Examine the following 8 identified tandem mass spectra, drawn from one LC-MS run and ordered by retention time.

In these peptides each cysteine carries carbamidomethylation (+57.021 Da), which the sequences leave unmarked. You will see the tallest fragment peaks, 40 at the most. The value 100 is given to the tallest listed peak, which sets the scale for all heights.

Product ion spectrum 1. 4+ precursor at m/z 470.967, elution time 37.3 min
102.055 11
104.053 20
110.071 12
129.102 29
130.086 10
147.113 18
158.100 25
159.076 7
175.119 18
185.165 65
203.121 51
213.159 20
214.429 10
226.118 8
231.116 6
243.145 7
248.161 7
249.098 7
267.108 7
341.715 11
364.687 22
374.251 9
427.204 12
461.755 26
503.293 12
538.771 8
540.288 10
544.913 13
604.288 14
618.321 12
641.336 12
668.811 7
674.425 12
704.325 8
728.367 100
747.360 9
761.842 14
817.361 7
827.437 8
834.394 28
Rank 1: MVQDAEMNKSEDEARK, firm, 99%
Modified residues: none
Backbone bonds with an ion: 12 of 15
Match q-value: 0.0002
Measured neutral mass: 1879.839 Da
Peak labels: 102.06 (Imm-E) | 104.05 (Imm-M) | 129.10 (y1-H2O) | 130.09 (y1-NH3) | 147.11 (y1) | 203.12 (a2) | 231.12 (b2) | 243.15 (y4-H2O²⁺) | 374.25 (y3) | 503.29 (y4) | 538.77 (y9²⁺) | 604.29 (y10²⁺) | 618.32 (y5) | 668.81 (y11²⁺) | 704.33 (y12²⁺) | 747.36 (y6) | 761.84 (y13²⁺) | 817.36 (y7-NH3) | 834.39 (y7)

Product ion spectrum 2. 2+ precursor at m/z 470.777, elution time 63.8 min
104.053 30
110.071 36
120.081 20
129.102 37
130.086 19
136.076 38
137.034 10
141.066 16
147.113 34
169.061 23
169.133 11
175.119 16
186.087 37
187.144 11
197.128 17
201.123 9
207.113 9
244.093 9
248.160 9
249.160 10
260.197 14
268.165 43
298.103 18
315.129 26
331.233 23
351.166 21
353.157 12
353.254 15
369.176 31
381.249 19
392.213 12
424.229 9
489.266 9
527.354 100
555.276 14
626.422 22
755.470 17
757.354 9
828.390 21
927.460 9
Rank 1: ANEVPVAIK, firm, 99%
Modified residues: none
Backbone bonds with an ion: 6 of 8
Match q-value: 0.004
Measured neutral mass: 939.539 Da
Peak labels: 129.10 (y1-H2O) | 130.09 (y1-NH3) | 147.11 (y1) | 169.06 (b2-NH3) | 186.09 (b2) | 260.20 (y2) | 268.17 (internal-PVA) | 298.10 (b3-NH3) | 315.13 (b3) | 331.23 (y3) | 381.25 (internal-PVAI) | 527.35 (y5) | 626.42 (y6) | 755.47 (y7)

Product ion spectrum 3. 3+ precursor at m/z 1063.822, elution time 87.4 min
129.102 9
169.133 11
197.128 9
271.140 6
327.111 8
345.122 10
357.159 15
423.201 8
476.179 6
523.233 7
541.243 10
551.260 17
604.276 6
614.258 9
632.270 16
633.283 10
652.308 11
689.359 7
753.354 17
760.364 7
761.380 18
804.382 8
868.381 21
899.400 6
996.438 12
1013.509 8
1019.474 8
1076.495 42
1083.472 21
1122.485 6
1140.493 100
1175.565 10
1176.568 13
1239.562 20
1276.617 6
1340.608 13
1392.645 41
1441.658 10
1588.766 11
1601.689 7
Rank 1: ASGMEGVKPGVYSEPVCTTVGSQDTTGAM[Oxidation]TR, firm, 99%
Modified residues: oxidation on M29
Backbone bonds with an ion: 18 of 30
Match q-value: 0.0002
Measured neutral mass: 3188.444 Da
Peak labels: 169.13 (internal-PV-CO) | 197.13 (internal-PV) | 357.16 (internal-PVC) | 423.20 (y3) | 476.18 (b5) | 551.26 (y5) | 604.28 (a7) | 614.26 (b7-H2O) | 632.27 (b7) | 633.28 (internal-PGVYSE) | 652.31 (y6) | 689.36 (y7-CH4SO) | 753.35 (y7) | 760.36 (b8) | 804.38 (y8-CH4SO) | 868.38 (y8) | 899.40 (y17²⁺) | 996.44 (y9) | 1013.51 (b11) | 1019.47 (y10-CH4SO) | 1076.50 (y11-CH4SO) | 1083.47 (y10) | 1122.49 (y11-H2O) | 1140.49 (y11) | 1175.57 (y12-CH4SO) | 1176.57 (b12) | 1239.56 (y12) | 1276.62 (y13-CH4SO) | 1340.61 (y13) | 1392.65 (b14) | 1441.66 (y14) | 1588.77 (b16) | 1601.69 (y15)

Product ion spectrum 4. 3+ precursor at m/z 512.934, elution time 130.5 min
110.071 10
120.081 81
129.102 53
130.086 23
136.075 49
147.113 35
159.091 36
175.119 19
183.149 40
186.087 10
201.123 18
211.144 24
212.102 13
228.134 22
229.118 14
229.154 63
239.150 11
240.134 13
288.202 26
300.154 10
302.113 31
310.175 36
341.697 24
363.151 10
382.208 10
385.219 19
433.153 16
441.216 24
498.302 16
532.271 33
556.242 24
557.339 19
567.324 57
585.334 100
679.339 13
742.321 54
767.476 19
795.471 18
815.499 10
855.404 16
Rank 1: LRDLSPLWDMYK, firm, 99%
Modified residues: none
Backbone bonds with an ion: 9 of 11
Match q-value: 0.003
Measured neutral mass: 1535.780 Da
Peak labels: 129.10 (y1-H2O) | 130.09 (y1-NH3) | 136.08 (Imm-Y) | 147.11 (y1) | 159.09 (Imm-W) | 183.15 (internal-PL-CO) | 201.12 (internal-LS) | 211.14 (internal-PL) | 229.12 (internal-DL) | 302.11 (internal-WD) | 310.18 (y2) | 341.70 (b6²⁺) | 363.15 (y5-NH3²⁺) | 385.22 (b3) | 433.15 (internal-WDM) | 441.22 (y3) | 498.30 (b4) | 556.24 (y4) | 557.34 (a5) | 567.32 (b5-H2O) | 585.33 (b5) | 742.32 (y5) | 767.48 (a7) | 795.47 (b7) | 855.40 (y6)

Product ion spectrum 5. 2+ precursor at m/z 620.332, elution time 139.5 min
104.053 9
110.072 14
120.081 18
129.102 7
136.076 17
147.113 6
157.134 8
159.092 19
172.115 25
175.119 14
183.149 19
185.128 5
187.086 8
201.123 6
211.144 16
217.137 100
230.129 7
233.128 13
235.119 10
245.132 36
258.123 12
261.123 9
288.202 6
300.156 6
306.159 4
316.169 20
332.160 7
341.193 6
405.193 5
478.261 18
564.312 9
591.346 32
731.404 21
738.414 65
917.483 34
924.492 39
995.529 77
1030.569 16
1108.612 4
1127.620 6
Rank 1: MIAWFITTTR, firm, 99%
Modified residues: none
Backbone bonds with an ion: 7 of 9
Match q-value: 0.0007
Measured neutral mass: 1238.649 Da
Peak labels: 104.05 (Imm-M) | 120.08 (Imm-F) | 157.13 (internal-IA-CO) | 159.09 (Imm-W) | 175.12 (y1) | 185.13 (internal-IA) | 217.14 (a2) | 230.13 (internal-AW-CO) | 245.13 (b2) | 258.12 (internal-AW) | 316.17 (b3) | 405.19 (internal-AWF) | 478.26 (y4) | 591.35 (y5) | 738.41 (y6) | 924.49 (y7) | 995.53 (y8) | 1108.61 (y9)

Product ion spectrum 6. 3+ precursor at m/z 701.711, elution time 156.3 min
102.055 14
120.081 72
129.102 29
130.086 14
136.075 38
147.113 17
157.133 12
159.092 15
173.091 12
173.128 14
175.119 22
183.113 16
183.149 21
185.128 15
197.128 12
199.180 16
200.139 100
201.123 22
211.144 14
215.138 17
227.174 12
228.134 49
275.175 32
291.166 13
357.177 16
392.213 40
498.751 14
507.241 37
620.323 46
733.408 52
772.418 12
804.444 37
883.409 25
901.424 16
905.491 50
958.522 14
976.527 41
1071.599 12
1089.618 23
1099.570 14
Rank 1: NIEEGGSLTIIATALIDTGSK, firm, 99%
Modified residues: none
Backbone bonds with an ion: 13 of 20
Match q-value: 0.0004
Measured neutral mass: 2102.111 Da
Peak labels: 102.06 (Imm-E) | 129.10 (y1-H2O) | 130.09 (y1-NH3) | 147.11 (y1) | 157.13 (internal-IA-CO) | 173.09 (internal-AT) | 173.13 (internal-SL-CO) | 183.11 (internal-SL-H2O) | 185.13 (internal-IA) | 197.13 (internal-LT-H2O) | 199.18 (internal-II-CO) | 200.14 (a2) | 201.12 (internal-SL) | 215.14 (internal-LT) | 227.17 (internal-II) | 228.13 (b2) | 291.17 (y3) | 357.18 (b3) | 392.21 (y4) | 507.24 (y5) | 620.32 (y6) | 733.41 (y7) | 804.44 (y8) | 883.41 (b9-H2O) | 901.42 (b9) | 905.49 (y9) | 958.52 (y10-H2O) | 976.53 (y10) | 1071.60 (y11-H2O) | 1089.62 (y11)

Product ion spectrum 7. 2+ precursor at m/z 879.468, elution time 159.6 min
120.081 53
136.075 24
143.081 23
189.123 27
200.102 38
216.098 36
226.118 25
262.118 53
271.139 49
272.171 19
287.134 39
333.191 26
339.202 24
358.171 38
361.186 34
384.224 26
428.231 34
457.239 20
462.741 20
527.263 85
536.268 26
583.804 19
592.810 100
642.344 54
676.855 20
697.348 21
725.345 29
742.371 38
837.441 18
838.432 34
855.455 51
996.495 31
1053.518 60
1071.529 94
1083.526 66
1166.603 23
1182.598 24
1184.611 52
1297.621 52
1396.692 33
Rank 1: QAAITQEISEIVSGAAAV, good, 90%
Modified residues: none
Backbone bonds with an ion: 8 of 17
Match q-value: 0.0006
Measured neutral mass: 1756.921 Da
Peak labels: 189.12 (y2) | 200.10 (b2) | 216.10 (internal-SGA) | 271.14 (b3) | 287.13 (internal-SGAA) | 384.22 (b4) | 457.24 (y6-H2O) | 725.35 (b7-NH3) | 742.37 (b7) | 837.44 (b8-H2O) | 838.43 (b8-NH3) | 855.46 (b8) | 1053.52 (b10-H2O) | 1071.53 (b10) | 1166.60 (b11-H2O) | 1184.61 (b11)
Probable second peptide in the scan: GGFVVDVSGLEFFMPR (2+, m/z 878.94): 262.12 (b3) | 272.17 (y2) | 361.19 (b4) | 697.35 (y5) | 996.50 (y8) | 1083.53 (y9) | 1182.60 (y10) | 1297.62 (y11) | 1396.69 (y12)

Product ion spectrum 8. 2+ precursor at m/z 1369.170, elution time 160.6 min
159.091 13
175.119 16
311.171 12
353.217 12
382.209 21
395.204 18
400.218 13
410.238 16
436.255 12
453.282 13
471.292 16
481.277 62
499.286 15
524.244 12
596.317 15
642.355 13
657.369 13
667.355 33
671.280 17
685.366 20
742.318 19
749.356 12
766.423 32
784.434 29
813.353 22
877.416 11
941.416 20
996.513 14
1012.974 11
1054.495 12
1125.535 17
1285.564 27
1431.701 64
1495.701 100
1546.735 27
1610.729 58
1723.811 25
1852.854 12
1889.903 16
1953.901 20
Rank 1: GLGATVWVTEIDPICALQAAM[Oxidation]EGYR, firm, 99%
Modified residues: oxidation on M21
Backbone bonds with an ion: 18 of 24
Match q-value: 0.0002
Measured neutral mass: 2736.325 Da
Peak labels: 159.09 (Imm-W) | 175.12 (y1) | 382.21 (b5-H2O) | 395.20 (y3) | 400.22 (b5) | 471.29 (a6) | 481.28 (b6-H2O) | 499.29 (b6) | 524.24 (y4) | 657.37 (a7) | 667.36 (b7-H2O) | 671.28 (y5) | 685.37 (b7) | 742.32 (y6) | 749.36 (y7-CH4SO) | 766.42 (b8-H2O) | 784.43 (b8) | 813.35 (y7) | 877.42 (y8-CH4SO) | 941.42 (y8) | 996.51 (b10-H2O) | 1054.50 (y9) | 1125.54 (y10) | 1285.56 (y11) | 1431.70 (y13-CH4SO) | 1495.70 (y13) | 1546.74 (y14-CH4SO) | 1610.73 (y14) | 1723.81 (y15) | 1852.85 (y16) | 1889.90 (y17-CH4SO) | 1953.90 (y17)

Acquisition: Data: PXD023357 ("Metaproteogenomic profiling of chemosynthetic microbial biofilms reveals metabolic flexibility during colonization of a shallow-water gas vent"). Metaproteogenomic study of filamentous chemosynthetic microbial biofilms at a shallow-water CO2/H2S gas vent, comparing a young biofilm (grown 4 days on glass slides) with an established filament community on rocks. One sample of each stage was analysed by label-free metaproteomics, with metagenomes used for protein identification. Sample conditions: organism: microbial mat metagenome (Epsilon- and Gammaproteobacteria); material: filamentous microbial biofilm; setting: shallow-water marine gas vent, about 3 m depth; extract: total protein, Laemmli buffer and urea, in-gel trypsin digest; method: label-free nanoLC-MS/MS, C18, Q Exactive HF, data-dependent acquisition. Peptides were produced with trypsin as the protease.